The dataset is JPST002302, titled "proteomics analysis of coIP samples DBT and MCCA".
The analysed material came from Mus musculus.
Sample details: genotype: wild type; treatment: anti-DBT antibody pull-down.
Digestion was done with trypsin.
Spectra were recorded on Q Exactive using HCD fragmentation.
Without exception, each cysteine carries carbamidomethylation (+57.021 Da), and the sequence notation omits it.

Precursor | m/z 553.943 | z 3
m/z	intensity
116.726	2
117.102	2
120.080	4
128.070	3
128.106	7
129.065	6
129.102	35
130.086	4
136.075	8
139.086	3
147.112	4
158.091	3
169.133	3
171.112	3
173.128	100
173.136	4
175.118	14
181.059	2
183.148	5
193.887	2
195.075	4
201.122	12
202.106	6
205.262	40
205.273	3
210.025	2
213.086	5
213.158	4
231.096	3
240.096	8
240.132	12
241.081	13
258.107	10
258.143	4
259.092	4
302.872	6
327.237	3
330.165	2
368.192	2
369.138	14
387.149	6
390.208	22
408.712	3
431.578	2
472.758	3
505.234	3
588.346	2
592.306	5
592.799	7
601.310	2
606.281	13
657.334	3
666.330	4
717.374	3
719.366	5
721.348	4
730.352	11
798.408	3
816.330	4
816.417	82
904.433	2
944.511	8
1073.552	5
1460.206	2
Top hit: SIEEQQ[Deamidated]KPLTDSQR
Estimated confidence: 90%
Other possibilities: SIEEQ[Deamidated]QKPLTDSQR, probability 10%
Localization is not certain.
PTMs: deamidation on Q6
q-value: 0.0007
Precursor neutral mass: 1658.807 Da
Order not shown by the fragments: S1-I2, S12-Q13
Peak identities, taking the likeliest candidate:
175.118  y1
390.208  y3
505.234  y4
606.281  y5
719.366  y6
816.417  y7
408.712  y7 2+
944.511  y8
472.758  y8 2+
1073.552  y9
601.310  y10 2+
730.352  y12 2+
201.122  b2
330.165  b3
158.091  y1-NH3
798.408  y7-H2O
592.306  y10-H2O 2+
592.799  y10-NH3 2+
721.348  y12-H2O 2+
173.128  a2
231.096  internal EE-CO
240.096  internal EQ-H2O
241.081  internal EE-H2O
258.107  internal EQ
258.143  internal Q[Deamidated]K
259.092  internal EE
369.138  internal EEQ-H2O
387.149  internal EEQ